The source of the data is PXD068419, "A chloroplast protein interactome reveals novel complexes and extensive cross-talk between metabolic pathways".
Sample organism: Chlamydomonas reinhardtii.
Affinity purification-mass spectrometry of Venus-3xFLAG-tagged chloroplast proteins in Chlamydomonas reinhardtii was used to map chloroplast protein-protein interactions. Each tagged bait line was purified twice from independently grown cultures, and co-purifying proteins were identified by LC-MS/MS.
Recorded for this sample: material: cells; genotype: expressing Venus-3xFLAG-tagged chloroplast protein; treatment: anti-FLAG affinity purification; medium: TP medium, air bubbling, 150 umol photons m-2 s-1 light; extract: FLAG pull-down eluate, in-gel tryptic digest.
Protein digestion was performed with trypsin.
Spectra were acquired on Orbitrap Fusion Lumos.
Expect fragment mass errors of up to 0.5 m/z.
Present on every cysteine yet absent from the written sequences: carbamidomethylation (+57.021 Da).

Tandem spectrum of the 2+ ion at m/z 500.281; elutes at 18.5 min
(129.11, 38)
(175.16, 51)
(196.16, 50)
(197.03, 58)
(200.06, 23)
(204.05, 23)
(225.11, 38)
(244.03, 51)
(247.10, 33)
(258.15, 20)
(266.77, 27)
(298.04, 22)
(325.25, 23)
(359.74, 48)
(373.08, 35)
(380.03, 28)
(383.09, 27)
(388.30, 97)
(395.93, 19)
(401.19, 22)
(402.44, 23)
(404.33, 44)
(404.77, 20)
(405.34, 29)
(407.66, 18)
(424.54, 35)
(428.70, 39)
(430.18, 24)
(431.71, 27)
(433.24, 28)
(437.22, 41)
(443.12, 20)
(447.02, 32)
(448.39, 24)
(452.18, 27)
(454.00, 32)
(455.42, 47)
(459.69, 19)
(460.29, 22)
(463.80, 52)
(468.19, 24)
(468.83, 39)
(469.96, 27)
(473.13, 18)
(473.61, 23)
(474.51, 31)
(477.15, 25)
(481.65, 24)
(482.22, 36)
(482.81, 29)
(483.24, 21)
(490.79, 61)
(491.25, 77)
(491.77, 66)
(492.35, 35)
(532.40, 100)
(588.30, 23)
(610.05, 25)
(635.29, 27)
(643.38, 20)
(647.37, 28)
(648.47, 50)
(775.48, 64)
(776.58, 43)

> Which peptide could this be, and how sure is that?
(-17.03)-QLGADKTKR [good]

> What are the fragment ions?
175.16 y1; 225.11 b2; 266.77 y4^2; 325.25 a4; 359.74 y6^2; 388.30 y7^2; 404.33 y3; 468.19 b5; 491.25 precursor-H2O^2; 532.40 y4; 647.37 y5; 775.48 y7